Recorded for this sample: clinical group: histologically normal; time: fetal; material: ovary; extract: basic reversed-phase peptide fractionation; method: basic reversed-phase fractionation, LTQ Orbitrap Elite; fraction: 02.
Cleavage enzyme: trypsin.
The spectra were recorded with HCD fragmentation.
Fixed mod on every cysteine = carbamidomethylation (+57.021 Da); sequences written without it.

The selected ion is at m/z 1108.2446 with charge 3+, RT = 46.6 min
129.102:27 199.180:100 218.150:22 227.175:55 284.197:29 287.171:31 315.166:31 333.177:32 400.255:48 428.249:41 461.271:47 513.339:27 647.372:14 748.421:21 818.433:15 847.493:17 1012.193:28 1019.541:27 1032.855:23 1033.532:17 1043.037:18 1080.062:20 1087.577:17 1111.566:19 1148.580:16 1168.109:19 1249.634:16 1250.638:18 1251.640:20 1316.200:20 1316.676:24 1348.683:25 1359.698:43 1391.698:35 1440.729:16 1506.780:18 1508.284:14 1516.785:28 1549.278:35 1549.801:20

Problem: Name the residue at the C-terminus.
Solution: Lysine, written K.

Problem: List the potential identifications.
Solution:
- ILGSGISSSSVLHGM[Oxidation]VFKKETEGDVTSVKDAK (99%)

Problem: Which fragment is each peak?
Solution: 199.18 [a2]; 227.18 [b2]; 400.26 [a5]; 461.27 [y4]; 1359.70 [y26-CH4SO++]; 428.25 [b5]; 1391.70 [y26++]; 333.18 [y3]; 315.17 [y3-H2O]; 284.20 [b3]; 129.10 [y1-H2O]; 1019.54 [y10]; 1032.86 [y30+++]; 218.15 [y2]; 748.42 [y7]; 1251.64 [y12 iso2]; 1111.57 [y20++]; 1168.11 [y21++]; 1506.78 [y14]; 1043.04 [y19++]; 1250.64 [y12 iso1]; 847.49 [y8]; 1148.58 [y11]; 1249.63 [y12]; 647.37 [y6]